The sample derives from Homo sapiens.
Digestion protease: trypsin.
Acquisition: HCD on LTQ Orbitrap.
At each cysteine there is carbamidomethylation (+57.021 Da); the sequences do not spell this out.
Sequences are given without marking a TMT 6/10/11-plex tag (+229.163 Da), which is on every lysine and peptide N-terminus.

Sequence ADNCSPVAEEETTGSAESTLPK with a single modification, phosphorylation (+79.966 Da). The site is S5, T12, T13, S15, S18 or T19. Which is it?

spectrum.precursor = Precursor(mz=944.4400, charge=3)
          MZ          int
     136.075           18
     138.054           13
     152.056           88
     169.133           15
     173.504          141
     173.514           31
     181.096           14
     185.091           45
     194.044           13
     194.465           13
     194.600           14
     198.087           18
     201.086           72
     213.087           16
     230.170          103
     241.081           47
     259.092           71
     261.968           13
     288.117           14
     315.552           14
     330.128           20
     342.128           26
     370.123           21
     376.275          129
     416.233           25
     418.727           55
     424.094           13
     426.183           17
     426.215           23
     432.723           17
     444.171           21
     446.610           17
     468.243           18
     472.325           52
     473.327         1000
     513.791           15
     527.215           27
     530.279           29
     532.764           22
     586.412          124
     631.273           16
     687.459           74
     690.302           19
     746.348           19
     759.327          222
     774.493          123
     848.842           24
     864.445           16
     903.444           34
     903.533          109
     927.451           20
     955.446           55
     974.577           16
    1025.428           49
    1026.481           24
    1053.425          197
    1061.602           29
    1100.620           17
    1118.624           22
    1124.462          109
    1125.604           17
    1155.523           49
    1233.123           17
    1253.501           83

The site is S5: ADNCS(ph)PVAEEETTGSAESTLPK. Looking at b7+ at 1053.425, b8+ at 1124.462 and b9+ at 1253.501, the match is with S5, not with T12. On the basis of b7+ at 1053.425, b8+ at 1124.462 and b9+ at 1253.501, the site that fits is S5, not T13. Ion(s) b7+ at 1053.425, b8+ at 1124.462 and b9+ at 1253.501: match for S5, no match for S15.

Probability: 99%
Ions assigned: 473.327 -> y2+, 759.327 -> b5-H3PO4+, 1053.425 -> b7+, 376.275 -> y1+, 586.412 -> y3+, 774.493 -> y5+, 903.533 -> y6+, 1124.462 -> b8+, 230.170 -> cleaved tag, 1253.501 -> b9+, 687.459 -> y4+, 201.086 -> int(AE), 259.092 -> int(EE), 955.446 -> b7-H3PO4+, 1025.428 -> a7+, 1155.523 -> b9-H3PO4+, 241.081 -> int(EE-H2O), 1061.602 -> y8+, 530.279 -> b3+, 416.233 -> b2+, 1026.481 -> b8-H3PO4+, 1118.624 -> y9+, 330.128 -> int(AEE), 690.302 -> b4+, 1100.620 -> y9-H2O+, 974.577 -> y7+, 288.117 -> int(SAE)